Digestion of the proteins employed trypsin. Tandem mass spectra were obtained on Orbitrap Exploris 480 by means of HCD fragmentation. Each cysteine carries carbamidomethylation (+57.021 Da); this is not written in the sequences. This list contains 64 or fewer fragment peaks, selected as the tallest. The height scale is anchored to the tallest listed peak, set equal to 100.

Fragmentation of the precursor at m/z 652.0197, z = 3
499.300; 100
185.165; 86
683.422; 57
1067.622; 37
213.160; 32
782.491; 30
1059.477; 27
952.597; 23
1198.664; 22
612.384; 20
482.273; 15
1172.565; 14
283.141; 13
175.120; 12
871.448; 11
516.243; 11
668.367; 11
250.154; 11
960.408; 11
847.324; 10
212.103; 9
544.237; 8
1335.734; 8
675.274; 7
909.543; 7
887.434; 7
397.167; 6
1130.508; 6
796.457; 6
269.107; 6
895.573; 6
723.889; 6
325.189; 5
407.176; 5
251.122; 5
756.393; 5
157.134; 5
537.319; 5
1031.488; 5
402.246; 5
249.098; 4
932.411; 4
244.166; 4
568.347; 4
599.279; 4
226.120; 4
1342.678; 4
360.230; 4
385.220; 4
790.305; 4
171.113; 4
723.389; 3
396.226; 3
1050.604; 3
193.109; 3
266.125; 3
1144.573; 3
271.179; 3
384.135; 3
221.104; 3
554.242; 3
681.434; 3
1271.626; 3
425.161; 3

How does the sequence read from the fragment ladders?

The precursor sits at m/z 652.0197 with charge 3+, so the neutral mass is 1953.037 Da.

y series | from C-terminus | start H2O + H+ (19.018):
y1 175.120: +156.102 = R
y3 402.246: +227.126 = possibly A + R, or L/I + N, or Q + V
y4 499.300: +97.054 = P
y5 612.384: +113.084 = L/I
y6 683.422: +71.038 = A
y7 782.491: +99.069 = V
y8 895.573: +113.082 = L/I
y9 952.597: +57.024 = G
y10 1067.622: +115.025 = perhaps D
y11 1198.664: +131.042 = M
y12 1335.734: +137.070 = H
Subtract the last y ion from the whole peptide (MH+): 618.31 = residues not identified by this step

Reading from the N-terminal end, the b series starts at a proton (1.007):
b2 213.160: +212.153 = possibly L/I + V
b3 360.230: +147.070 = F
b? 756.393: +396.163 = residues not identified by this step
b? 887.434: +131.041 = M
b? 1059.477: +172.043 = possibly D + G
b? 1172.565: +113.088 = L/I
b? 1271.626: +99.061 = V
b? 1342.678: +71.052 = A

The complement of y 1335.734 lies 259.09 from b 360.230: possibly C(+57.02) + V, or M + Q

Reading, N- to C-terminus: [212.153 Da]F[259.09 Da]HM[115.025 Da]GLVALP[227.126 Da]R (unresolved stretches are given as masses). L = Leu or Ile.

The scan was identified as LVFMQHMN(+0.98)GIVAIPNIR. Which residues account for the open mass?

212.153: LV, 212.152 by calculation
259.09: MQ, 259.099 by calculation
115.025: N(+0.98), 115.027 by calculation
227.126: NI, 227.127 by calculation
Whole peptide: calculated 1953.033 Da, measured 1953.037.

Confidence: confident
Peak identities: {"171.11": "internal GI", "175.12": "y1", "185.17": "a2", "212.10": "internal PN", "213.16": "b2", "250.15": "y4^2", "266.13": "internal QH", "269.11": "internal HM", "271.18": "y2-NH3", "325.19": "internal IPN", "360.23": "b3", "384.14": "internal HMN(+0.98)", "385.22": "y3-NH3", "396.23": "internal AIPN", "397.17": "internal MQH", "402.25": "y3", "407.18": "internal FMQ", "482.27": "y4-NH3", "499.30": "y4", "544.24": "internal FMQH", "612.38": "y5", "668.37": "y12^2", "683.42": "y6", "723.89": "y13-NH3^2", "756.39": "b6", "782.49": "y7", "871.45": "y15^2", "887.43": "b7", "895.57": "y8", "952.60": "y9", "1031.49": "a9", "1050.60": "y10-NH3", "1059.48": "b9", "1067.62": "y10", "1144.57": "a10", "1172.57": "b10", "1198.66": "y11", "1271.63": "b11", "1335.73": "y12", "1342.68": "b12"}